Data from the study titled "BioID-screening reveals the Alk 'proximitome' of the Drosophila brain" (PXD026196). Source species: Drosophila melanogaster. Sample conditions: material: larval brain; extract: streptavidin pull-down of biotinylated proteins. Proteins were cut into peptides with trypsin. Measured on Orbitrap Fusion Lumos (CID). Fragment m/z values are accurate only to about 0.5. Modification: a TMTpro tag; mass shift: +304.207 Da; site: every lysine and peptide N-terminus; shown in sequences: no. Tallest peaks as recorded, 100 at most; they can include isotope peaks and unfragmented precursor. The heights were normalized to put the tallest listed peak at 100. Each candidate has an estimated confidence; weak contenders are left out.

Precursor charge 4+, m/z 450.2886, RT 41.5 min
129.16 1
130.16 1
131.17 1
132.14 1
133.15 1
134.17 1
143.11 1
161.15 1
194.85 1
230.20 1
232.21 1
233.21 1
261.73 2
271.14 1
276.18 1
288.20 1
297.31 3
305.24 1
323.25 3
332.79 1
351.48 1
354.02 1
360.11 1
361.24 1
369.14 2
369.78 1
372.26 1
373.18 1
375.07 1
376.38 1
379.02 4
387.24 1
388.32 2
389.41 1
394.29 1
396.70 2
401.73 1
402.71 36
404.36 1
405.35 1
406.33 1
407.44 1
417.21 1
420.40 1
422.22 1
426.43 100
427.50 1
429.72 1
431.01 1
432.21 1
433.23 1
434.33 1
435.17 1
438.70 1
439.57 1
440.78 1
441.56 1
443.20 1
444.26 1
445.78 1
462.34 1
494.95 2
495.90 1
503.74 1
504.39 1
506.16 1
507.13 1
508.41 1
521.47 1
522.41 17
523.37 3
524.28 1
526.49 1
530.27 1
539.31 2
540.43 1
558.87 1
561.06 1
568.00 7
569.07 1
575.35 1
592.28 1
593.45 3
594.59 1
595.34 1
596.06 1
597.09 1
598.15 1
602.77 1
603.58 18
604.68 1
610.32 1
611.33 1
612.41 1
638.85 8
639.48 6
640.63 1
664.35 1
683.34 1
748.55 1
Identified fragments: 261.73 y2^2 | 297.31 y3^2 | 369.14 b1^2 | 522.41 y2 | 523.37 y2 13C | 568.00 b6^2 | 593.45 y3 | 603.58 b7^2 | 638.85 b8^2
Call: KPATAGAAAK (99%)
Formula: C62[13C]21H143N15[15N]6O21; Mass error: -2.3 ppm; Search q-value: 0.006; From protein: IP17216p (RpL23a, A1A6X4); Protein positions: 55-64; Protein's organism: Drosophila melanogaster; Neutral mass: 1797.125 Da; Order taken from the database: P2-G6, A9-K10